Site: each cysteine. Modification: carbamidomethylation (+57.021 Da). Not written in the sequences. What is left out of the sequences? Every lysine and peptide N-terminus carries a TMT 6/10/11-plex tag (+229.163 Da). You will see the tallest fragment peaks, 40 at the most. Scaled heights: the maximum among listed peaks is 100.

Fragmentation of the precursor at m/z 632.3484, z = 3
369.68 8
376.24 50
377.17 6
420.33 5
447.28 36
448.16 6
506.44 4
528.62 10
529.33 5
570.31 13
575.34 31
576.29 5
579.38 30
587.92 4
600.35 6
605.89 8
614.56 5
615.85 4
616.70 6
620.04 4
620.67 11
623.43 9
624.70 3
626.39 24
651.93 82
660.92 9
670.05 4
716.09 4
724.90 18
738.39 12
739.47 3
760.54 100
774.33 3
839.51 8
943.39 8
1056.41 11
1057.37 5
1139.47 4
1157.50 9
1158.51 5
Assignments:
376.24  y1 +K
447.28  y2 +A
575.34  y3 +Q
738.39  y4 +Y
369.68  y4++
839.51  y5 +T
420.33  y5++
943.39  b7
1056.41  b8 +L
528.62  b8++
1157.50  b9 +T
579.38  b9++
660.92  b10++ +Y
724.90  b11++ +Q
760.54  b12++ +A
1139.47  b9-H2O
570.31  b9-H2O++
651.93  b10-H2O++
626.39  precursor-H2O+++
377.17  y1 13C
448.16  y2 13C
576.29  y3 13C
739.47  y4 13C
1057.37  b8 13C
1158.51  b9 13C
Plausible peptides:
  VSSYGGYLTYQAK [99%]
Monoisotopic mass: 1894.0242 Da | Precursor error: -0.4 ppm | Protein match: Laminin subunit alpha-3 (LAMA3, Q16787) | Position in protein: 1529-1541 | Protein's organism: Homo sapiens | Measured neutral mass: 1894.023 Da | Order not fixed by the main ion series: V1-Y7

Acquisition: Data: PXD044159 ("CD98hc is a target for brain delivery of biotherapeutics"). The origin of the sample is Homo sapiens. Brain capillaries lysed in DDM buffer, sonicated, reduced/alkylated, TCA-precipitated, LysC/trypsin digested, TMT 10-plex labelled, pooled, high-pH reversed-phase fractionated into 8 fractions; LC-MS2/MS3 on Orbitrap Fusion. The peptides result from digestion with trypsin. Instrument and fragmentation method: Orbitrap Fusion, CID. MS2 resolution: low (0.5 m/z tolerance).